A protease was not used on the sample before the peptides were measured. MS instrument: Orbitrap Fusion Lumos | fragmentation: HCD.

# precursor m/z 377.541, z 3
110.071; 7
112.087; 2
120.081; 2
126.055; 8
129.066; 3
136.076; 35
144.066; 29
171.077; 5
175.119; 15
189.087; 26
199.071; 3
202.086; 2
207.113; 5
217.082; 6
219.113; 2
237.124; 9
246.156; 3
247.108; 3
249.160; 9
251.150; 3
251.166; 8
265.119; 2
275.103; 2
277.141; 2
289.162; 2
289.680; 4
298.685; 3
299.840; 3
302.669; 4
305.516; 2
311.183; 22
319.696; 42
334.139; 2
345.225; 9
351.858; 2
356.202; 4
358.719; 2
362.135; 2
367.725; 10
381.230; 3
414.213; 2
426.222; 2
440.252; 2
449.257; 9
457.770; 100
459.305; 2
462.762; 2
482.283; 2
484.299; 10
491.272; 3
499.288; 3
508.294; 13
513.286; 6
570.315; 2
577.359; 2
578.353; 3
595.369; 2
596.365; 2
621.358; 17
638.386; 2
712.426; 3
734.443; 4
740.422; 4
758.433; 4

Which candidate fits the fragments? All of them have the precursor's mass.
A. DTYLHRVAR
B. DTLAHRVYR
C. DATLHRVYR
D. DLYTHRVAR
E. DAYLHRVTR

A fits best. Matching b and y ions: 9 for A, 4 for B, 2 for C, 7 for D and 2 for E.

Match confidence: 0.99
Ions assigned: {"y1+": 175.119, "y2+": 246.156, "y3+": 345.225, "y4++": 251.166, "y5+": 638.386, "y5++": 319.696, "y7++": 457.770, "y7+++": 305.516, "y8++": 508.294, "b2+": 217.082, "y4-NH3+": 484.299, "y5-NH3+": 621.358, "y5-NH3++": 311.183, "y6-NH3+": 734.443, "y6-NH3++": 367.725, "y7-NH3++": 449.257, "y8-H2O++": 499.288, "b2-H2O+": 199.071, "b3-H2O+": 362.135, "a2+": 189.087, "int TY-CO": 237.124, "int TY-H2O": 247.108, "int LH": 251.150, "int TY": 265.119, "int YLH": 414.213, "int YLHR": 570.315, "H immonium": 110.071, "R-NH3 immonium": 112.087, "Y immonium": 136.076}